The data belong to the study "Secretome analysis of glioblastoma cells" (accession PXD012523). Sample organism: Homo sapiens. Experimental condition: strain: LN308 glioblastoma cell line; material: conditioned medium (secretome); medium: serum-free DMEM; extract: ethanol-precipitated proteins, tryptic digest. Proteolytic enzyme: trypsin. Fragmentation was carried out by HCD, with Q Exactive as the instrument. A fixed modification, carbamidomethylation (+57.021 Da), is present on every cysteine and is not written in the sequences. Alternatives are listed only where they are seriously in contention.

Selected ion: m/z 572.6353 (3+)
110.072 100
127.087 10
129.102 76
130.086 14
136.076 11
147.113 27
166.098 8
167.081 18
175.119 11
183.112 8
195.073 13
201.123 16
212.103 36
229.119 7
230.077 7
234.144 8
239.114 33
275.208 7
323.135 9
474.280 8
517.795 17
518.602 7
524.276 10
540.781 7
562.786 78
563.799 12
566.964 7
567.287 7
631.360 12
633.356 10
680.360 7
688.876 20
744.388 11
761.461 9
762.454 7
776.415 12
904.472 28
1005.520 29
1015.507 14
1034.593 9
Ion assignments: 147.113 [y1 +K]; 275.208 [y2 +K]; 633.356 [y5 +ETQ]; 474.280 [y8(2+) +SVK]; 1034.593 [y9 +S]; 517.795 [y9(2+)]; 631.360 [y11(2+) +NL]; 688.876 [y12(2+) +D]; 212.103 [b2 +(+26)-QG]; 129.102 [y1-H2O]; 130.086 [y1-NH3]; 680.360 [y12-NH3(2+)]; 744.388 [y13-NH3(2+)]; 195.073 [b2-NH3]; 323.135 [b3-NH3]; 127.087 [a1]; 566.964 [precursor-NH3(3+)]
Peptide call: (+26)-QGQDNLSSVKETQKK, 0.85
Mods: an acetaldehyde adduct on the N-terminus | Calculated mass: 1714.8850 Da | Share of listed intensity explained: 39% | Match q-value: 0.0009 | Precursor neutral mass: 1714.884 Da